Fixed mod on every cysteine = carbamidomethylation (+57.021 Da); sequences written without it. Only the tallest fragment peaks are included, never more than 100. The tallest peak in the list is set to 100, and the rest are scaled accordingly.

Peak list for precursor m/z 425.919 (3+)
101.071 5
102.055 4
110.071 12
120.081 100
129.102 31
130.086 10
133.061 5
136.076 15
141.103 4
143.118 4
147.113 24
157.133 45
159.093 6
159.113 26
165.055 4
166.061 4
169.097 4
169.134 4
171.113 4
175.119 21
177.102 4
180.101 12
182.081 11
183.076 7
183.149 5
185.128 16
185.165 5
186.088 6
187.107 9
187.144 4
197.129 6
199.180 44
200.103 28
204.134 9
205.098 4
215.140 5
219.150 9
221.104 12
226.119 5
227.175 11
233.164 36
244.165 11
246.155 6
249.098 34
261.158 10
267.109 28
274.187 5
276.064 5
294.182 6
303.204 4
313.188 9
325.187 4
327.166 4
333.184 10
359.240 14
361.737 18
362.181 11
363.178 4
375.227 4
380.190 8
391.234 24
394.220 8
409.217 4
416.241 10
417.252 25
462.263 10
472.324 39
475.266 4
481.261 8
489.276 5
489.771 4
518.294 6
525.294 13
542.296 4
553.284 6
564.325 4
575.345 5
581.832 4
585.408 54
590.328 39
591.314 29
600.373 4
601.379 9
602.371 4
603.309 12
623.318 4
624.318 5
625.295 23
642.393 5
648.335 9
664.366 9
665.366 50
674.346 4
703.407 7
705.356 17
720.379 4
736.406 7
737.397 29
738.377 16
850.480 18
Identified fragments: 175.119 is y1 | 489.276 is y4 | 590.328 is y5 | 737.397 is y6 | 850.480 is y7 | 489.771 is y8^2 | 525.294 is y9^2 | 581.832 is y10^2 | 227.175 is b2 | 481.261 is y8-NH3^2 | 199.180 is a2 | 313.188 is internal IAQ | 101.071 is Q immonium | 102.055 is E immonium | 120.081 is F immonium
Candidate: LIAQIFTGKER
Assignment confidence: 99%
Mods: none
Calculated mass: 1274.7347 Da
Intensity explained: 24%
Backbone bonds with an ion: 8 of 10
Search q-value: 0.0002
Likely interfering peptide: EHILLAR/2 at m/z 426.26, with 246.155 is y2 | 267.109 is b2 | 359.240 is y3 | 380.190 is b3 | 472.324 is y4 | 585.408 is y5

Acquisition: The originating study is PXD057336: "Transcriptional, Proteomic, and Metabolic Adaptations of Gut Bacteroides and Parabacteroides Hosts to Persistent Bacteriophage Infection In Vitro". Proteins were subjected to digestion with trypsin. Spectra were acquired by HCD fragmentation; the instrument was Orbitrap Exploris 480.